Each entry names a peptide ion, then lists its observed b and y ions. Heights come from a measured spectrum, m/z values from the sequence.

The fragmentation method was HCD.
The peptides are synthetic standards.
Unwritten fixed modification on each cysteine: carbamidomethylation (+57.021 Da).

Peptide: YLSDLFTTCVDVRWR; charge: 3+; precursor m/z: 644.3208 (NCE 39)
175.119		65.0 [y1]
277.155		47.0 [b2]
308.688		87.0 [y4^2]
361.198		38.0 [y2]
364.187		4.0 [b3]
366.201		3.0 [y5^2]
479.214		8.0 [b4]
495.751		13.0 [y7^2]
517.299		8.0 [y3]
546.274		25.0 [y8^2]
596.798		48.0 [y9^2]
616.368		94.0 [y4]
670.332		73.0 [y10^2]
726.874		89.0 [y11^2]
731.395		12.0 [y5]
784.388		21.0 [y12^2]
827.904		100.0 [y13^2]
830.463		6.0 [y6]
884.446		14.0 [y14^2]
990.494		12.0 [y7]
1091.542		11.0 [y8]
1192.589		10.0 [y9]
1339.658		4.0 [y10]

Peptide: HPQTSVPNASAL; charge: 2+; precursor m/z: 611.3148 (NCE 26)
132.102		10.0 [y1]
203.139		21.0 [y2]
235.119		5.0 [b2]
290.171		5.0 [y3]
374.193		5.0 [b7^2]
431.214		19.0 [b8^2]
466.733		40.0 [b9^2]
510.249		10.0 [b10^2]
545.767		5.0 [b11^2]
551.257		3.0 [b5]
572.304		29.0 [y6]
650.326		100.0 [b6]
861.421		22.0 [b8]
932.458		19.0 [b9]
1019.490		19.0 [b10]
1090.528		10.0 [b11]

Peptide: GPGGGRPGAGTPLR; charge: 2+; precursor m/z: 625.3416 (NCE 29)
155.081		10.0 [b2]
175.119		100.0 [y1]
212.103		7.0 [b3]
269.124		7.0 [b4]
326.146		3.0 [b5]
384.722		3.0 [y8^2]
385.256		17.0 [y3]
433.217		5.0 [b11^2]
462.772		2.0 [y9^2]
481.744		8.0 [b12^2]
482.247		62.0 [b6]
491.283		2.0 [y10^2]
519.794		4.0 [y11^2]
538.286		9.0 [b13^2]
543.325		6.0 [y5]
548.305		14.0 [y12^2]
596.831		10.0 [y13^2]
671.383		3.0 [y7]
707.358		3.0 [b9]
764.380		3.0 [b10]
768.436		83.0 [y8]
865.427		29.0 [b11]
1075.564		41.0 [b13]

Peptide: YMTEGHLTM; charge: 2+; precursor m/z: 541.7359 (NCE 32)
150.058		35.0 [y1]
251.106		41.0 [y2]
295.111		46.0 [b2]
360.145		5.0 [b6^2]
364.190		4.0 [y3]
394.684		3.0 [y7^2]
396.159		7.0 [b3]
416.687		3.0 [b7^2]
460.204		3.0 [y8^2]
467.210		2.0 [b8^2]
501.249		27.0 [y4]
525.201		18.0 [b4]
558.270		33.0 [y5]
687.313		19.0 [y6]
719.282		9.0 [b6]
788.361		100.0 [y7]
832.366		14.0 [b7]
919.401		29.0 [y8]
933.413		3.0 [b8]

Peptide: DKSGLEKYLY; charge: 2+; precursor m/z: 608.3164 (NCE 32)
182.081		100.0 [y1]
244.129		67.9 [b2]
295.165		47.2 [y2]
331.161		32.1 [b3]
388.183		11.3 [b4]
461.237		17.0 [b8^2]
501.267		15.1 [b5]
517.779		35.8 [b9^2]
550.803		20.8 [y9^2]
586.324		28.3 [y4]
630.309		20.8 [b6]
715.366		20.8 [y5]
758.404		45.3 [b7]
828.450		9.4 [y6]
885.472		28.3 [y7]
921.468		47.2 [b8]
972.504		60.4 [y8]
1034.552		43.4 [b9]

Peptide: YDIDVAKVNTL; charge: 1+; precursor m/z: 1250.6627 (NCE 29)
279.098		9.0 [b2]
392.182		5.0 [b3]
507.209		34.0 [b4]
574.356		41.0 [y5]
606.277		37.0 [b5]
645.393		36.0 [y6]
677.314		29.0 [b6]
744.461		11.0 [y7]
805.409		21.0 [b7]
859.488		6.0 [y8]
904.477		100.0 [b8]
972.572		12.0 [y9]
1018.520		34.0 [b9]
1119.568		13.0 [b10]

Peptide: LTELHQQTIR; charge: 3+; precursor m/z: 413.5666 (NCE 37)
175.119		50.0 [y1]
215.139		20.0 [b2]
288.203		9.0 [y2]
344.182		2.0 [b3]
389.251		15.0 [y3]
391.717		60.0 [y6^2]
448.259		6.0 [y7^2]
517.309		42.0 [y4]
563.304		5.0 [y9^2]
645.368		100.0 [y5]
782.427		51.0 [y6]
895.511		18.0 [y7]

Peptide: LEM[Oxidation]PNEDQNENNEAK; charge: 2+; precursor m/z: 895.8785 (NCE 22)
147.113		5.0 [y1]
218.150		8.0 [y2]
243.134		6.0 [b2]
347.193		3.0 [y3]
390.169		56.0 [b3]
461.235		3.0 [y4]
575.278		7.0 [y5]
601.265		3.0 [b5]
701.297		28.0 [y12^2]
704.321		4.0 [y6]
730.308		8.0 [b6]
774.815		100.0 [y13^2]
818.364		8.0 [y7]
839.336		5.0 [y14^2]
845.335		6.0 [b7]
946.422		7.0 [y8]
973.393		4.0 [b8]
1061.449		11.0 [y9]
1087.436		2.0 [b9]
1190.492		4.0 [y10]
1216.479		3.0 [b10]
1304.535		2.0 [y11]
1330.522		1.0 [b11]
1401.588		60.0 [y12]
1444.564		1.0 [b12]
1548.623		2.0 [y13]
1573.607		2.0 [b13]
1644.644		2.0 [b14]

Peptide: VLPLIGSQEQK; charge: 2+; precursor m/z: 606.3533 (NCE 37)
147.113		26.0 [y1]
213.160		14.0 [b2]
275.171		16.0 [y2]
310.213		7.0 [b3]
404.214		8.0 [y3]
423.297		4.0 [b4]
500.277		15.0 [y9^2]
532.273		7.0 [y4]
619.305		16.0 [y5]
676.326		81.0 [y6]
789.410		100.0 [y7]
902.494		35.0 [y8]
999.547		32.0 [y9]

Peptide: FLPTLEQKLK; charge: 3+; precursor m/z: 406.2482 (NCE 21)
261.160		10.0 [b2]
430.266		2.0 [y7^2]
478.792		100.0 [y8^2]
535.334		3.0 [y9^2]
645.393		2.0 [y5]
758.477		4.0 [y6]
859.525		3.0 [y7]